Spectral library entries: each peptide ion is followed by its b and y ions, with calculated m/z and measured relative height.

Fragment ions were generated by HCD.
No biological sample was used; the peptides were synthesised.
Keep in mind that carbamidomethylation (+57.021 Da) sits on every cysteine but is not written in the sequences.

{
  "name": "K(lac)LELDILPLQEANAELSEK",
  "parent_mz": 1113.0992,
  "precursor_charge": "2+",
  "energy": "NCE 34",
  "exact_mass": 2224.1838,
  "mz": [147.113, 276.155, 314.207, 363.187, 443.250, 476.271, 556.334, 605.314, 671.361, 676.351, 784.445, 790.394, 861.431, 897.529, 990.474, 1118.532, 1231.616, 1328.669, 1441.753, 1554.837, 1669.864, 1911.991],
  "intensity": [5, 2, 57, 11, 61, 9, 16, 8, 40, 13, 18, 14, 14, 3, 13, 9, 6, 100, 28, 6, 6, 2],
  "ion": ["y1", "y2", "b2", "y3", "b3", "y4", "b4", "y5", "b5", "y6", "b6", "y7", "y8", "b7", "y9", "y10", "y11", "y12", "y13", "y14", "y15", "y17"]
}

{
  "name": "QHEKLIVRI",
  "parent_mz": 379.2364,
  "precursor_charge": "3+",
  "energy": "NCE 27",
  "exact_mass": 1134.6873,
  "mz": [132.102, 250.681, 266.125, 288.203, 307.223, 371.271, 387.271, 395.167, 435.792, 500.355, 502.804, 504.322, 523.262, 613.440, 741.535, 870.577],
  "intensity": [2, 5, 2, 8, 2, 3, 100, 5, 2, 86, 3, 9, 1, 22, 3, 2],
  "ion": ["y1", "y4++", "b2", "y2", "y5++", "y6++", "y3", "b3", "y7++", "y4", "b8++", "y8++", "b4", "y5", "y6", "y7"]
}

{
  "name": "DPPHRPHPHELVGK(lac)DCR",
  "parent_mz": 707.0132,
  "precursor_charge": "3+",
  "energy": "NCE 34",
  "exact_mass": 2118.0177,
  "mz": [175.119, 706.863, 835.432, 837.411],
  "intensity": [36, 100, 84, 27],
  "ion": ["y1", "b12++", "b14++", "b7"]
}

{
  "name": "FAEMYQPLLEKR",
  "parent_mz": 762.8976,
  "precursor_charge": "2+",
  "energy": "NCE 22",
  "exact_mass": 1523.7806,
  "mz": [175.119, 219.113, 303.214, 348.155, 432.257, 479.196, 589.324, 642.259, 653.845, 689.363, 755.477, 770.318, 883.536, 1046.599, 1177.640, 1222.581, 1306.682],
  "intensity": [15, 16, 27, 37, 7, 18, 21, 17, 41, 15, 100, 26, 42, 45, 15, 11, 11],
  "ion": ["y1", "b2", "y2", "b3", "y3", "b4", "y9++", "b5", "y10++", "y11++", "y6", "b6", "y7", "y8", "y9", "b10", "y10"]
}

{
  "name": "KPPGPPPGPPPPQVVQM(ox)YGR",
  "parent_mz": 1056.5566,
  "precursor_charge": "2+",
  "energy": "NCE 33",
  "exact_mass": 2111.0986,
  "mz": [175.119, 226.155, 232.140, 323.208, 380.229, 395.204, 477.282, 574.335, 644.329, 692.856, 728.409, 769.893, 818.419, 825.462, 866.946, 895.456, 943.983, 992.509, 1190.599, 1287.651, 1343.747, 1384.704, 1441.726, 1538.778, 1635.831, 1732.884, 1886.958],
  "intensity": [14, 20, 4, 5, 14, 5, 10, 3, 4, 10, 10, 5, 29, 4, 34, 10, 18, 100, 4, 8, 7, 16, 4, 20, 15, 4, 17],
  "ion": ["y1", "b2", "y2", "b3", "b4", "y3", "b5", "b6", "y11++", "y12++", "b8", "y14++", "y15++", "b9", "y16++", "y17++", "y18++", "y19++", "y10", "y11", "b14", "y12", "y13", "y14", "y15", "y16", "y18"]
}

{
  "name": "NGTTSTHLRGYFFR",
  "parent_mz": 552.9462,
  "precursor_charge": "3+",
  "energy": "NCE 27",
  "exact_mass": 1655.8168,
  "mz": [172.072, 175.119, 273.119, 423.224, 479.767, 513.260, 548.296, 598.820, 642.336, 689.341, 692.860, 743.383, 771.894],
  "intensity": [11, 4, 6, 4, 6, 1, 14, 18, 46, 4, 100, 38, 31],
  "ion": ["b2", "y1", "b3", "y6++", "y7++", "b10++", "y8++", "y9++", "y10++", "y5", "y11++", "y12++", "y13++"]
}

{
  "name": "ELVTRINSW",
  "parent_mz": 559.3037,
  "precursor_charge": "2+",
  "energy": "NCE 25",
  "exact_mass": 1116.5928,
  "mz": [205.097, 243.134, 292.129, 342.202, 406.172, 438.240, 443.250, 457.259, 494.782, 599.351, 675.357, 712.435, 776.405, 826.478, 875.473, 913.510, 988.557],
  "intensity": [54, 49, 65, 8, 10, 12, 2, 2, 3, 8, 21, 14, 92, 28, 100, 30, 3],
  "ion": ["y1", "b2", "y2", "b3", "y3", "y7++", "b4", "b8++", "y8++", "b5", "y5", "b6", "y6", "b7", "y7", "b8", "y8"]
}

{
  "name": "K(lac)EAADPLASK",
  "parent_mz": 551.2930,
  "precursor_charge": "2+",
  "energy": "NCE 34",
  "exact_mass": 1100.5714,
  "mz": [147.113, 234.145, 305.182, 330.166, 342.664, 399.206, 401.203, 418.266, 472.240, 515.319, 587.267, 630.346, 684.320, 701.383, 772.420, 797.404, 868.441, 901.463],
  "intensity": [18, 26, 29, 38, 2, 1, 27, 5, 4, 100, 13, 11, 4, 18, 80, 4, 2, 26],
  "ion": ["y1", "y2", "y3", "b2", "b6++", "b7++", "b3", "y4", "b4", "y5", "b5", "y6", "b6", "y7", "y8", "b7", "b8", "y9"]
}

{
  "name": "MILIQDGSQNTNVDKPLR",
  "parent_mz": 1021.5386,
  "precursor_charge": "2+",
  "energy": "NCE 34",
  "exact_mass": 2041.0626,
  "mz": [175.119, 245.132, 358.216, 385.256, 471.300, 513.351, 628.378, 727.446, 841.489, 899.476, 942.537, 1056.580, 1184.638, 1271.670, 1328.692, 1443.719, 1571.777, 1684.861],
  "intensity": [24, 100, 59, 43, 6, 75, 12, 8, 7, 5, 10, 19, 9, 7, 33, 36, 29, 11],
  "ion": ["y1", "b2", "b3", "y3", "b4", "y4", "y5", "y6", "y7", "y16++", "y8", "y9", "y10", "y11", "y12", "y13", "y14", "y15"]
}

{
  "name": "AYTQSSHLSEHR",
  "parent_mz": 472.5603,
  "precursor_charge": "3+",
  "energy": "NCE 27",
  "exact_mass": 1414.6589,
  "mz": [175.119, 235.108, 312.178, 321.172, 336.155, 389.701, 433.217, 441.220, 476.733, 528.253, 540.763, 591.286, 641.337, 672.818, 778.395, 865.427, 952.460],
  "intensity": [6, 12, 7, 1, 2, 3, 2, 2, 15, 11, 10, 100, 6, 11, 2, 2, 5],
  "ion": ["y1", "b2", "y2", "y5++", "b3", "y6++", "y7++", "y3", "y8++", "y4", "y9++", "y10++", "y5", "y11++", "y6", "y7", "y8"]
}

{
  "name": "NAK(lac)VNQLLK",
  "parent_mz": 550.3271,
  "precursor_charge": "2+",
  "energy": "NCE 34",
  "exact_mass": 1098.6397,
  "mz": [147.113, 186.087, 260.197, 300.161, 373.281, 386.203, 457.787, 501.340, 615.382, 714.451, 914.567, 985.604],
  "intensity": [50, 22, 31, 10, 17, 63, 11, 10, 49, 100, 58, 6],
  "ion": ["y1", "b2", "y2", "b5++", "y3", "b3", "y7++", "y4", "y5", "y6", "y7", "y8"]
}